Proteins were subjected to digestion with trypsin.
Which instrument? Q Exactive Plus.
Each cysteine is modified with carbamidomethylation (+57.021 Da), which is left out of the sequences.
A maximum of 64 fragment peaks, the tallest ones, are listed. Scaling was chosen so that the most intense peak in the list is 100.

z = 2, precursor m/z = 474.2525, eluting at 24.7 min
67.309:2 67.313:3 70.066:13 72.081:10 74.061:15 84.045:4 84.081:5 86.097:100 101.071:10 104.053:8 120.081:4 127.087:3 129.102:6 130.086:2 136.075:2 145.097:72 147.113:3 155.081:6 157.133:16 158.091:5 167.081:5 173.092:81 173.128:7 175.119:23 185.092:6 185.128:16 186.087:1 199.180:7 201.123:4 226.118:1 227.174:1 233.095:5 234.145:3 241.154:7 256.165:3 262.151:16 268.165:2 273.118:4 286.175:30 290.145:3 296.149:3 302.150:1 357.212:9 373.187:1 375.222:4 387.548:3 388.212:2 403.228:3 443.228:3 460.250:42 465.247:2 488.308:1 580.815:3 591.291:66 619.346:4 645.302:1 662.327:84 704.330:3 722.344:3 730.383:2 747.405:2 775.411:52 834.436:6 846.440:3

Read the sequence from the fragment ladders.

The neutral mass of the precursor (m/z 474.2525, 2+) is 946.490 Da.

y ladder, read from the C-terminal end, beginning with water plus a proton (19.018):
y1 175.119: +156.101 = R
y2 290.145: +115.026 = D
y3 403.228: +113.083 = L/I
y4 460.250: +57.022 = G
y5 591.291: +131.041 = M
y6 662.327: +71.036 = A
y7 775.411: +113.084 = L/I
y8 846.440: +71.029 = A
Going from the last y ion to the whole peptide (MH+): 101.06 = T

b series, N-terminal end first, starting from the mass of a proton (1.007):
b2 173.092: +172.085 = perhaps A + T (order unknown)
b3 286.175: +113.083 = L/I
b4 357.212: +71.037 = A

The matched sequence, TALAMGIDR, has a theoretical mass of 946.491 Da. The steps do not tell L from I, so the letters chosen there are not shown by the ladders.

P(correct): 99%
Peak identities: a1 = 74.061, immonium L/I = 86.097, immonium M = 104.053, a2 = 145.097, b2-H2O = 155.081, internal AL-CO = 157.133, y1-NH3 = 158.091, b2 = 173.092, y1 = 175.119, internal AL = 185.128, internal ALA = 256.165, b3-H2O = 268.165, y2-NH3 = 273.118, b3 = 286.175, y2 = 290.145, y5^2+ = 296.149, internal MGI = 302.150, b4 = 357.212, internal LAMG = 373.187, y7^2+ = 388.212, y3 = 403.228, y4-NH3 = 443.228, y4 = 460.250, p-H2O^2+ = 465.247, y5 = 591.291, y6-NH3 = 645.302, y6 = 662.327, y7 = 775.411, y8 = 846.440